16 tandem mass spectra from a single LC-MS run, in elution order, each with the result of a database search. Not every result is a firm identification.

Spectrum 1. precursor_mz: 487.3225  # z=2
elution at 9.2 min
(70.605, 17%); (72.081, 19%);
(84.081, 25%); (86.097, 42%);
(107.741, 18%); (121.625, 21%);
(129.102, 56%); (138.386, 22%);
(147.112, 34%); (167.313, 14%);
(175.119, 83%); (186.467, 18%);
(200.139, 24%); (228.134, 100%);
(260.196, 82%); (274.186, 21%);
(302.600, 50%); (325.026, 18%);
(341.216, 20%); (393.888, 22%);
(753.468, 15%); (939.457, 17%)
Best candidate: no confident match

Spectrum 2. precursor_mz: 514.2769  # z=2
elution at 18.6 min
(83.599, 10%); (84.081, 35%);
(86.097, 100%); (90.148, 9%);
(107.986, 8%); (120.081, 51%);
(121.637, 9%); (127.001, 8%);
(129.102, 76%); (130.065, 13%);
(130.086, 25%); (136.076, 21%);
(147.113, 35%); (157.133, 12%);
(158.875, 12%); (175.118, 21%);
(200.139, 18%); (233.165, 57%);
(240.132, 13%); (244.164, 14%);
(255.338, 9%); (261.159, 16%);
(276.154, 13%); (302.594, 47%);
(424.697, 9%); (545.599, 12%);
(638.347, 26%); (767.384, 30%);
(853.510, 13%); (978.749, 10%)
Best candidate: LFEYAKEK
Match probability: 75%
Alternatives: anything else (25%)
Peak assignments: y1 = 147.113, y2 = 276.154, y5 = 638.347, y6 = 767.384, b2 = 261.159, y1-H2O = 129.102, y1-NH3 = 130.086, a2 = 233.165, int(AK) = 200.139, imm(K-NH3) = 84.081, imm(L/I) = 86.097, imm(F) = 120.081, imm(Y) = 136.076

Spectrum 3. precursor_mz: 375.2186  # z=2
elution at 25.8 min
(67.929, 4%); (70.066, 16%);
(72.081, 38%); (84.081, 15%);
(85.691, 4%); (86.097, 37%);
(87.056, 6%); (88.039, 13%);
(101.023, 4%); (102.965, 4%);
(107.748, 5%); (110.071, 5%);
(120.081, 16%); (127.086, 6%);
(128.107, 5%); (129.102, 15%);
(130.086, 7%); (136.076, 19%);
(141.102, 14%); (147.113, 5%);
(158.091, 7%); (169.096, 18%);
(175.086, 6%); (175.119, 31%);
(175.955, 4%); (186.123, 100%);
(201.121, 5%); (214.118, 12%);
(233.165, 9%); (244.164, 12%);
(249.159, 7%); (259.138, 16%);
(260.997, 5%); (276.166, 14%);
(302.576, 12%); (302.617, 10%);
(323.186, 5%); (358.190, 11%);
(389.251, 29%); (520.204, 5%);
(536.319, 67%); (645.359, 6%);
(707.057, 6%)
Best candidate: no peptide assigned

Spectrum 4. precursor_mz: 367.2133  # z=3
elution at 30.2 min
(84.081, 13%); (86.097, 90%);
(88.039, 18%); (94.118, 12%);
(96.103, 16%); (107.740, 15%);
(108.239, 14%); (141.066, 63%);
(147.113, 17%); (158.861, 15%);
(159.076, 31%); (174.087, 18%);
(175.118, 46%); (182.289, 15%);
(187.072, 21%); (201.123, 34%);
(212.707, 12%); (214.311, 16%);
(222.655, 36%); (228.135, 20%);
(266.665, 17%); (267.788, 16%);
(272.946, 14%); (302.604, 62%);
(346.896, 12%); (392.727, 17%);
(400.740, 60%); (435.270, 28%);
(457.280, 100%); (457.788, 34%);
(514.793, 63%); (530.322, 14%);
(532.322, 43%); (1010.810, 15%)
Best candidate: ADLNLEIRR
Match probability: 80%
Alternatives: anything else (20%)
Peak assignments: y1 = 175.118, y3^2 = 222.655, y6^2 = 400.740, y7^2 = 457.280, y8^2 = 514.793, b2 = 187.072, a2 = 159.076, int(LN) = 228.135, imm(L/I) = 86.097, imm(D) = 88.039

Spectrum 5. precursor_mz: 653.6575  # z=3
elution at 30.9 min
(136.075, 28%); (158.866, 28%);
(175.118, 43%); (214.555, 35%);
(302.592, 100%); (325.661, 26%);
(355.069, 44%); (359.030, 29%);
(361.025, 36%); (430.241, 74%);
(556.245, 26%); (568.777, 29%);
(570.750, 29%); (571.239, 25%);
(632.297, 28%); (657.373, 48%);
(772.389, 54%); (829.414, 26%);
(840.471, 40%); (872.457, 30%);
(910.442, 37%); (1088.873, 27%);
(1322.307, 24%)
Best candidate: unassigned

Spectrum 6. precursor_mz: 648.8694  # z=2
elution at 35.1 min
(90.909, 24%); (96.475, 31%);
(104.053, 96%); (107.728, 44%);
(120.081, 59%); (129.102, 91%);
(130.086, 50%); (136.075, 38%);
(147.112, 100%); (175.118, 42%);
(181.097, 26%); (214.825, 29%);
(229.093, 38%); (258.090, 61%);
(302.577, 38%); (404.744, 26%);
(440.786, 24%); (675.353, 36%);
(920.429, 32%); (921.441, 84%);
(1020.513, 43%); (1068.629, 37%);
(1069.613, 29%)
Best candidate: unassigned

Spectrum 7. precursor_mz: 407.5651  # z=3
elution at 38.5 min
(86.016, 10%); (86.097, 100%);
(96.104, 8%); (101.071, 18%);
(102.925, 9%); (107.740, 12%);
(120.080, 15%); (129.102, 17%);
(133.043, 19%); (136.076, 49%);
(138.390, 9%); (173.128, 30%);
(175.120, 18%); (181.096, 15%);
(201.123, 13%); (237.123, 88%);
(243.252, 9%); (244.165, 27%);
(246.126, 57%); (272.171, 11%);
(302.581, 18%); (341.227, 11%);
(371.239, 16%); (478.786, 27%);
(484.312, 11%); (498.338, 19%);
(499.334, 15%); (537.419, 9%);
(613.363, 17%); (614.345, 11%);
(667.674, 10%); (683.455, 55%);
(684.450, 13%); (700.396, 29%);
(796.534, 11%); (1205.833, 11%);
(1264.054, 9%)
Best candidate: TYC[+57.0215]IAIRVPK
Match probability: 90%
Peak assignments: y2 = 244.165, y4 = 499.334, y6 = 683.455, y7 = 796.534, y8^2 = 478.786, y1-H2O = 129.102, a2 = 237.123, int(AIR) = 341.227, imm(L/I) = 86.097, imm(C(cam)) = 133.043, imm(Y) = 136.076

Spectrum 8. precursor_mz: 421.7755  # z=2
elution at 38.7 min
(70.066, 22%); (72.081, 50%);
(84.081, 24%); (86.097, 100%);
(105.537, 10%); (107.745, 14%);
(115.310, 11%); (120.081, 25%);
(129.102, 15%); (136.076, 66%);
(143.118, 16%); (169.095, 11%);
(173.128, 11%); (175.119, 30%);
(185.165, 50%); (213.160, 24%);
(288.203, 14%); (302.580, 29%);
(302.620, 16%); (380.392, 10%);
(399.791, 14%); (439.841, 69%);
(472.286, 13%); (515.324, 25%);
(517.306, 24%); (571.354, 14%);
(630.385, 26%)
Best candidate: LVLATGIR
Match probability: 65%
Alternatives: anything else (35%)
Peak assignments: y1 = 175.119, y2 = 288.203, y5 = 517.306, b2 = 213.160, a2 = 185.165, imm(V) = 72.081, imm(L/I) = 86.097

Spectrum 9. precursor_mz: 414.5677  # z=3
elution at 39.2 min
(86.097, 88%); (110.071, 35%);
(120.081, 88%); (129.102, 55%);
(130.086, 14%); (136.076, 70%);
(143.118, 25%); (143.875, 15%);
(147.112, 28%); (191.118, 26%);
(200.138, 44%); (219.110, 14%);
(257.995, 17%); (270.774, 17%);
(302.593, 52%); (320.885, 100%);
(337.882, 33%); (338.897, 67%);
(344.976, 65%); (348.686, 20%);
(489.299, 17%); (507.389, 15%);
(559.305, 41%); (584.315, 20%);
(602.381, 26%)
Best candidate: unknown

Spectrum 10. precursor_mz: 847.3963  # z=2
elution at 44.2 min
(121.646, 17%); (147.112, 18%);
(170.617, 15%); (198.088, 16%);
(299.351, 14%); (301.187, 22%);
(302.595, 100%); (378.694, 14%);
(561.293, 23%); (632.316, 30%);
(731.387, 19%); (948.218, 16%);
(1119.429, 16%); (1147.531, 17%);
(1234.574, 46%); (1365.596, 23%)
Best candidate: GTGLMSGNNMVAEGVEK
Match probability: 90%
Peak assignments: y1 = 147.112, y5 = 561.293, y6 = 632.316, y7 = 731.387, y11 = 1147.531, y12 = 1234.574, y13 = 1365.596, b3-H2O = 198.088

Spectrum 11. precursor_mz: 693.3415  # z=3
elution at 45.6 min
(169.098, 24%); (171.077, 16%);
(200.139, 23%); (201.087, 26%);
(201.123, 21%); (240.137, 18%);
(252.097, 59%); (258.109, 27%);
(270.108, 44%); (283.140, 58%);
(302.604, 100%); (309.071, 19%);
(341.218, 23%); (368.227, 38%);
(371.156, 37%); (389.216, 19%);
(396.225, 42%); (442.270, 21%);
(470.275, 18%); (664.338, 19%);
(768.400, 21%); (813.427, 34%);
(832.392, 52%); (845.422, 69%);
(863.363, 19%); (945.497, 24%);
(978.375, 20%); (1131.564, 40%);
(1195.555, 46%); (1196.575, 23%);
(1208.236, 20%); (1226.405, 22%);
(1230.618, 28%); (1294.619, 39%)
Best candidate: [+42.0106]-ASSTPANIVSDSELM[+15.9949]KNQK
Match probability: 90%
Peak assignments: y3 = 389.216, y5 = 664.338, y10 = 1195.555, y11 = 1294.619, y15^2 = 845.422, b2 = 201.087, y10-CH4SO = 1131.564, y11-CH4SO = 1230.618, y15-CH4SO^2 = 813.427, b3-H2O = 270.108, b4-H2O = 371.156, int(PAN) = 283.140

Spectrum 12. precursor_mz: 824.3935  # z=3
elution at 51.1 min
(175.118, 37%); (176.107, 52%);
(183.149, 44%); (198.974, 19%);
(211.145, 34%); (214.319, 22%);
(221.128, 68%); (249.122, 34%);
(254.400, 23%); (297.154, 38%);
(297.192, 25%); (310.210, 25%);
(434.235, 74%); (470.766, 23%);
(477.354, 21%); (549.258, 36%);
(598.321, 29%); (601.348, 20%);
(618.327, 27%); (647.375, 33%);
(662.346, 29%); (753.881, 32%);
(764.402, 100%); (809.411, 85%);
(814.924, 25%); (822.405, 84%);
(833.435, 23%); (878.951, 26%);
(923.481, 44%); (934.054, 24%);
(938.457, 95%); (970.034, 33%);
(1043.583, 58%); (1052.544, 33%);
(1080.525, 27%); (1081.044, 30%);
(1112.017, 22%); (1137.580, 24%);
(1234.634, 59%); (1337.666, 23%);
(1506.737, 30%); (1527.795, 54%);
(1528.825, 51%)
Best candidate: FTDGFM[+15.9949]IHSGQPAKEFIDSATR
Match probability: 99%
Peak assignments: y1 = 175.118, y4 = 434.235, y5 = 549.258, y6 = 662.346, y7 = 809.411, y8 = 938.457, y10 = 1137.580, y11 = 1234.634, y14 = 1506.737, y14^2 = 753.881, y15^2 = 822.405, y16^2 = 878.951, y20^2 = 1112.017, b2 = 249.122, a2 = 221.128, int(QPA) = 297.154, int(PAK) = 297.192

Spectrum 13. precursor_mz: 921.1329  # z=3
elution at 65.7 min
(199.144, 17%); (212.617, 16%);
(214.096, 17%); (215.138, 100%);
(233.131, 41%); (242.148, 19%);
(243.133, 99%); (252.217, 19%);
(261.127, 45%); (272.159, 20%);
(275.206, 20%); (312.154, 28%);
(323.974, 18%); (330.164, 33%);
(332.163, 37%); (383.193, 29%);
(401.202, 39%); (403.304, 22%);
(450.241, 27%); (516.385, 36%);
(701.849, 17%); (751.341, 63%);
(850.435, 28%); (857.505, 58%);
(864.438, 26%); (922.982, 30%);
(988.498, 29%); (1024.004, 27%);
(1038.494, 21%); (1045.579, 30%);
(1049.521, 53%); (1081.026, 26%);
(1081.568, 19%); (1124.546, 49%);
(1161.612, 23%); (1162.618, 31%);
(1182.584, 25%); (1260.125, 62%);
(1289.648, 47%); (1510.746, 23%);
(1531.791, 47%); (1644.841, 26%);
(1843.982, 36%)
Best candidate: IESALSDAMAQLEIEDSTPEDLKKK
Match probability: 99%
Peak assignments: y2 = 275.206, y3 = 403.304, y4 = 516.385, y7 = 857.505, y9 = 1045.579, y11 = 1289.648, y13 = 1531.791, y14 = 1644.841, y16 = 1843.982, y19^2 = 1081.026, y20^2 = 1124.546, y23^2 = 1260.125, b2 = 243.133, b3 = 330.164, b4 = 401.202, b3-H2O = 312.154, b4-H2O = 383.193, a2 = 215.138, int(QL) = 242.148, int(SAL) = 272.159
Looks chimeric with: M[+15.9949]LASNFLAQSEALM[+15.9949]VGK (2+), giving b2 = 261.127, b3 = 332.163, y8 = 850.435, y10 = 1049.521, y14 = 1510.746

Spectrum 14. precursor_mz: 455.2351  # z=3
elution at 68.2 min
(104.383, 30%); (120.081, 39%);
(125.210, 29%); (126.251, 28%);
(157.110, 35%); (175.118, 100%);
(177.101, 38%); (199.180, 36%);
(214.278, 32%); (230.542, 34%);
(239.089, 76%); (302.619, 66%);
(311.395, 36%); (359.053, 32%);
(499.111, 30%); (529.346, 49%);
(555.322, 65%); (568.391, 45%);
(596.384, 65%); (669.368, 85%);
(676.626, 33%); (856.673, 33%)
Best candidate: unidentified

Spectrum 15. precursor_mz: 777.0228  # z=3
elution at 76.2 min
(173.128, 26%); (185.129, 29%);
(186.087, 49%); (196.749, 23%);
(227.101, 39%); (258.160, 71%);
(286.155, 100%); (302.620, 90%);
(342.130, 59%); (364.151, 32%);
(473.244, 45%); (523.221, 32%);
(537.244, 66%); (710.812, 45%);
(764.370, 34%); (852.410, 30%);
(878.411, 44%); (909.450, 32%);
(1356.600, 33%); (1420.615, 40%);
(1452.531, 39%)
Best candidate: VWLAEYFPEDSNGGNLSM[+15.9949]AGR
Match probability: 90%
Peak assignments: y5 = 537.244, y7 = 764.370, y9 = 878.411, y14 = 1420.615, y14^2 = 710.812, b2 = 286.155, b7 = 909.450, y5-CH4SO = 473.244, a2 = 258.160, int(LA) = 185.129, int(PE) = 227.101, int(PED) = 342.130, int(AEY) = 364.151

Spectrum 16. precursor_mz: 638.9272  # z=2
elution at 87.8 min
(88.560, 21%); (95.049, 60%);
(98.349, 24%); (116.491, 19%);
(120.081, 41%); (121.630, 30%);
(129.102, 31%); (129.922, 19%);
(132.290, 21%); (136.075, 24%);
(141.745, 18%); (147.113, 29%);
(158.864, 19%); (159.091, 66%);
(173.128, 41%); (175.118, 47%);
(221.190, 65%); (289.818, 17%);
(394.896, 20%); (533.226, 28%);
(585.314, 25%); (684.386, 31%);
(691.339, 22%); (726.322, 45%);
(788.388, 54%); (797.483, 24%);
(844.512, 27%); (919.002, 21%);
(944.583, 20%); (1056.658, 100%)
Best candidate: no peptide assigned

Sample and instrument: The specimen is from Aspergillus brasiliensis CBS 101740. Experimental condition: strain: CBS 101740; material: conidia; treatment: untreated control; dose: 0 J/cm2. The proteins had been digested by trypsin. Tandem mass spectra were obtained on Q Exactive HF.